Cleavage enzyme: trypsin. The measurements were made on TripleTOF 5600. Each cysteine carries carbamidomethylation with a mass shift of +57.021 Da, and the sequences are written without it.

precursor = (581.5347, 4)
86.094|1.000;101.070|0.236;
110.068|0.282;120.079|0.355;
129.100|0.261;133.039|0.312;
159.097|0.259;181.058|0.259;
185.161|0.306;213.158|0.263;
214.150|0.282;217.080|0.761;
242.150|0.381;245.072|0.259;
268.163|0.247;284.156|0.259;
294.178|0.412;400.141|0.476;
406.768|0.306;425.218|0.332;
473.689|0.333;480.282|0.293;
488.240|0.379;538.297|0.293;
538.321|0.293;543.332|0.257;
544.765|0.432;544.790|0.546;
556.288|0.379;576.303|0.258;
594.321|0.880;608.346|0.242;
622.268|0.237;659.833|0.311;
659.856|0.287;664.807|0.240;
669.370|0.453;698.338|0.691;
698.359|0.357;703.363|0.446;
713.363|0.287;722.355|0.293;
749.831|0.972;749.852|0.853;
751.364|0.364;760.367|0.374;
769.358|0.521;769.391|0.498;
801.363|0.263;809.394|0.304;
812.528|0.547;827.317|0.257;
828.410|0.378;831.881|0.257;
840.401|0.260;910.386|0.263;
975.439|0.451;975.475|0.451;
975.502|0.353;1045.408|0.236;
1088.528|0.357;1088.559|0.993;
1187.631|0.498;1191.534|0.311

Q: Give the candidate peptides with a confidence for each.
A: LQTSLTCNSMVLFDHVGCLK (99%)

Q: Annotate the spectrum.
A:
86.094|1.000 immonium L/I;101.070|0.236 ?;
110.068|0.282 ?;120.079|0.355 immonium F;
129.100|0.261 ?;133.039|0.312 ?;
159.097|0.259 ?;181.058|0.259 ?;
185.161|0.306 ?;213.158|0.263 ?;
214.150|0.282 ?;217.080|0.761 ?;
242.150|0.381 b2+;245.072|0.259 ?;
268.163|0.247 ?;284.156|0.259 ?;
294.178|0.412 ?;400.141|0.476 ?;
406.768|0.306 ?;425.218|0.332 ?;
473.689|0.333 ?;480.282|0.293 ?;
488.240|0.379 y8++;538.297|0.293 ?;
538.321|0.293 ?;543.332|0.257 ?;
544.765|0.432 ?;544.790|0.546 y9++;
556.288|0.379 ?;576.303|0.258 ?;
594.321|0.880 y10++;608.346|0.242 ?;
622.268|0.237 ?;659.833|0.311 y11++;
659.856|0.287 ?;664.807|0.240 ?;
669.370|0.453 ?;698.338|0.691 ?;
698.359|0.357 ?;703.363|0.446 y12++;
713.363|0.287 y6+;722.355|0.293 ?;
749.831|0.972 ?;749.852|0.853 ?;
751.364|0.364 y13-H2O++;760.367|0.374 y13++;
769.358|0.521 ?;769.391|0.498 ?;
801.363|0.263 ?;809.394|0.304 ?;
812.528|0.547 ?;827.317|0.257 ?;
828.410|0.378 y7+;831.881|0.257 y14-NH3++;
840.401|0.260 y14++;910.386|0.263 ?;
975.439|0.451 ?;975.475|0.451 y8+;
975.502|0.353 ?;1045.408|0.236 ?;
1088.528|0.357 ?;1088.559|0.993 y9+;
1187.631|0.498 y10+;1191.534|0.311 ?

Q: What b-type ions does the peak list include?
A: b2.

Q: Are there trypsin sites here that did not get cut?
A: No site was missed.

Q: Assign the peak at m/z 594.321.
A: Ion y10++ is the peak at m/z 594.321: the last 10 residues (VLFDHVGCLK), charge 2+.